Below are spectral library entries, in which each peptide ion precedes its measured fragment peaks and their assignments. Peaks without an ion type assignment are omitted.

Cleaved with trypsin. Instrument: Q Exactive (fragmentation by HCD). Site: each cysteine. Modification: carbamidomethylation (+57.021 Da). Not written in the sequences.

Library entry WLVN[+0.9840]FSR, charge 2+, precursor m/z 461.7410
72.081	100	V immonium
86.097	63	L/I immonium
112.086	2	R-NH3 immonium
120.080	19	F immonium
158.091	4	y1-NH3
159.091	36	W immonium
175.118	35	y1
235.106	7	int. FS
262.151	3	y2
263.100	2	int. N[+0.9840]F
272.174	73	a2
300.169	20	b2
409.217	40	y3
452.735	92	parent-H2O++
507.216	3	y4-NH3
524.243	41	y4
623.312	68	y5
736.395	20	y6
Certainty: high, 99%